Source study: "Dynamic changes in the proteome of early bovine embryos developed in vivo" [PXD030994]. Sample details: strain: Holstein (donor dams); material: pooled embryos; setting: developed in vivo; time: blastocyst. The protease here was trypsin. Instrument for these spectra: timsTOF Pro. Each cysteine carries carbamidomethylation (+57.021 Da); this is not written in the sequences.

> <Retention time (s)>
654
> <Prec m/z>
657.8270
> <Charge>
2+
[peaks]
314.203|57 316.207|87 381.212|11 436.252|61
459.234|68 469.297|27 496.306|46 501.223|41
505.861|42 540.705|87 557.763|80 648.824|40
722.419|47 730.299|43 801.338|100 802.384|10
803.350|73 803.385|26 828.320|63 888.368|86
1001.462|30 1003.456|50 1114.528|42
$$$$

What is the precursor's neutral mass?
The expression (m/z − 1.00728) × 2 evaluates to 1313.639 Da.

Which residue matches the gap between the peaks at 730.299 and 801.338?
They sit 71.039 apart, and that matches alanine (A) (residue mass 71.037).

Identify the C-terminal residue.
Arginine (R)

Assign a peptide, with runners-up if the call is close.
TVLISAHGNSCR
Probability correct: 0.99

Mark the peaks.
730.299  y6
801.338  y7
888.368  y8
1001.462  y9
501.223  y9 2+
1114.528  y10
557.763  y10 2+
314.203  b3
722.419  b7
496.306  b5-H2O
381.212  b8-H2O 2+
648.824  p-H2O 2+

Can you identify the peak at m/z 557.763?
m/z 557.763 corresponds to y10 2+, i.e. the last 10 residues (LISAHGNSCR), charge 2+.

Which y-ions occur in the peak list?
y6, y7, y8, y9 and y10.

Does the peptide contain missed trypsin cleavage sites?
No.

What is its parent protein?
Phosphoglycerate mutase (LOC112447087, F1MX69), residues 182 to 193; number of other genes with the same peptide: 1.